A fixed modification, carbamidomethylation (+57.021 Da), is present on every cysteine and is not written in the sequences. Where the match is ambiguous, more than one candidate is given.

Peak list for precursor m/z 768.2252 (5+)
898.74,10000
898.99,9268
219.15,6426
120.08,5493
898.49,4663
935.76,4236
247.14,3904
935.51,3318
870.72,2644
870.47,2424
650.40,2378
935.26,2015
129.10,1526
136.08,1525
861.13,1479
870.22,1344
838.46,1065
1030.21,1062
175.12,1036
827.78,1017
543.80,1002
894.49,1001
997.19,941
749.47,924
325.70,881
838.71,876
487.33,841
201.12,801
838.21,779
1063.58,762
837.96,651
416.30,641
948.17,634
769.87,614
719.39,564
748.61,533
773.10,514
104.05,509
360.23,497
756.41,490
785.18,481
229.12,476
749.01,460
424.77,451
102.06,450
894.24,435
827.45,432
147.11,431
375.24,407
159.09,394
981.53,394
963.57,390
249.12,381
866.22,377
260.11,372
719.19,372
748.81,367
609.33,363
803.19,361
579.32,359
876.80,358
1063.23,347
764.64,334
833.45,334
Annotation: 175.12 (y1 +R) | 416.30 (y3 +LK) | 487.33 (y4 +A) | 650.40 (y5 +Y) | 325.70 (y5(2+)) | 749.47 (y6 +V) | 375.24 (y6(2+)) | 424.77 (y7(2+) +V) | 963.57 (y8 +D) | 773.10 (y20(3+)) | 827.45 (y21(3+) +Y) | 861.13 (y22(3+) +T) | 247.14 (b2 +VF) | 360.23 (b3 +L) | 543.80 (b9(2+)) | 579.32 (b10(2+) +A) | 997.19 (b26(3+)) | 1030.21 (b27(3+) +V) | 1063.23 (b28(3+) +V) | 219.15 (a2) | 102.06 (immonium E) | 104.05 (immonium M) | 120.08 (immonium F) | 136.08 (immonium Y) | 827.78 (y21(3+)+i) | 1063.58 (b28(3+)+i)
Putative peptide: VFLENVIRDAVTYTEHAKRKTVTAMDVVYALKR (90%)
PTMs: none | Formula: C172H282N48O49S | Precursor error: +3.3 ppm | Explained intensity: 38% | From protein: Histone H4 (H4C1, P62805) | Location: 61-93 | Organism: Homo sapiens | Residues whose order the peaks leave open: V1-F2, E4-D9, T14-M25, L31-K32

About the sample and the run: Origin (species): Homo sapiens. Protease for the digest: trypsin. Which fragmentation method? HCD.